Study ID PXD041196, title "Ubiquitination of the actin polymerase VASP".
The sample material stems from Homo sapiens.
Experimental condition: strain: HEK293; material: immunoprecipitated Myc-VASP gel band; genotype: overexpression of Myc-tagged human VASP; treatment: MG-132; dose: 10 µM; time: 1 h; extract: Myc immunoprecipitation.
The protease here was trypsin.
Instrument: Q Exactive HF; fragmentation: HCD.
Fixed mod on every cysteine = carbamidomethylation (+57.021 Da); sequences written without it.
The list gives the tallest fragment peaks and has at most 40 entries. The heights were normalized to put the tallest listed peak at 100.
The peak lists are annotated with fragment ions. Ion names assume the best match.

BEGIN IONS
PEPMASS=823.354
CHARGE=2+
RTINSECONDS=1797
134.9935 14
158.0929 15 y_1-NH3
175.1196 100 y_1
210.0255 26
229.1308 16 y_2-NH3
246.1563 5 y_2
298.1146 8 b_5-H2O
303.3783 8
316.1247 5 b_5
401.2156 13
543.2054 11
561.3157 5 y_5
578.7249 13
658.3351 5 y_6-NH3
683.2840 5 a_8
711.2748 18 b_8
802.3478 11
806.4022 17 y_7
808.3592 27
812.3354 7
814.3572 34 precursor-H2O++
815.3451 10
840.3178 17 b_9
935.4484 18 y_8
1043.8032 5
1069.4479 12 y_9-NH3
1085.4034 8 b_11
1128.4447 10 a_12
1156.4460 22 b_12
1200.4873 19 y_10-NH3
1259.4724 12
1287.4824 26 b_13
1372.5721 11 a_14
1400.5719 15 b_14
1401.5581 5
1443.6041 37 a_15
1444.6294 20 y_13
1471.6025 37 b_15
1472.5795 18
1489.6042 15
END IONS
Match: SGGGGLMEEMNAMLAR with a sodium ion in place of a proton (+21.982 Da) (unlocalised) (0.90)
Protein: Vasodilator-stimulated phosphoprotein (VASP, P50552)
Taxon: Homo sapiens
Precursor neutral mass: 1644.693 Da